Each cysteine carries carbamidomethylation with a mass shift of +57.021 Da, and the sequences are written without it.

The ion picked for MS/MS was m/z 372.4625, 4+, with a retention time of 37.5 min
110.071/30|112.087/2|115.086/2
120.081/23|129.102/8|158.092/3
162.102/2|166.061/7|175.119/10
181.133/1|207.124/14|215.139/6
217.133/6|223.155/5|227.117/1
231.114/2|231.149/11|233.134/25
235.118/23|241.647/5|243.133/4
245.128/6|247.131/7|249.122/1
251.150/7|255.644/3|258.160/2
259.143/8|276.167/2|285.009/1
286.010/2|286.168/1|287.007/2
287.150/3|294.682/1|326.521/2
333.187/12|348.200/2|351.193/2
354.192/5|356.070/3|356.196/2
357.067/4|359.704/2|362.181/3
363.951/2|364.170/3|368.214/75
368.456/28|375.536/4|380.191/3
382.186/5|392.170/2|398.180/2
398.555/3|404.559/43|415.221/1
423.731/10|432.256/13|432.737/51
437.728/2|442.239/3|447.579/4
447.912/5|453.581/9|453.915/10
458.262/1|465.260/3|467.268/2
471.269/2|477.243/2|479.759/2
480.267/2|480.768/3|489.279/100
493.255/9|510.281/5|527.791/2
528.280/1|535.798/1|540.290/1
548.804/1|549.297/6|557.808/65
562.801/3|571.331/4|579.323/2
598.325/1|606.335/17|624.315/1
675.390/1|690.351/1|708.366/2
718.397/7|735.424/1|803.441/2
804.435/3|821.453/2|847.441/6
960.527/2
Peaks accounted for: [(489.279, "y8++"), (368.214, "y6++"), (557.808, "y9++"), (432.737, "y7++"), (404.559, "y10+++"), (110.071, "H immonium"), (235.118, "internal-PH"), (120.081, "F immonium"), (606.335, "y10++"), (207.124, "internal-PH-CO"), (432.256, "y4"), (423.731, "y7-H2O++"), (453.915, "y11+++ M+1"), (453.581, "y11+++"), (493.255, "b4-NH3"), (259.143, "b2-NH3"), (251.150, "internal-HL"), (247.131, "b4-NH3++"), (718.397, "y6-NH3"), (549.297, "y9-NH3++"), (217.133, "internal-FP-CO"), (847.441, "y7-NH3"), (245.128, "internal-FP"), (215.139, "internal-LE-CO"), (223.155, "internal-HL-CO"), (382.186, "internal-FPH"), (510.281, "b4"), (571.331, "y5-NH3"), (243.133, "internal-LE"), (362.181, "internal-HLE-H2O"), (480.768, "y8-NH3++"), (380.191, "internal-HLE"), (562.801, "b9-H2O++"), (255.644, "b4++"), (960.527, "y8-NH3"), (112.087, "R-NH3 immonium"), (276.167, "b2"), (477.243, "internal-PHLE"), (359.704, "y6-NH3++"), (348.200, "internal-PHL"), (258.160, "b2-H2O"), (356.196, "b3-NH3"), (471.269, "b11+++"), (326.521, "y8+++"), (548.804, "y9-H2O++"), (294.682, "y5++"), (624.315, "internal-PHLEF"), (735.424, "y6"), (286.168, "y5-NH3++")]
Top hit: KFPHLEFRSIRG, high, 99%
Modifications: none | Elemental formula: C69H107N21O16 | Calculated mass: 1485.8205 Da | Intensity explained: 75%

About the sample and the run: The sample originates from Homo sapiens. Fragmentation was done with HCD.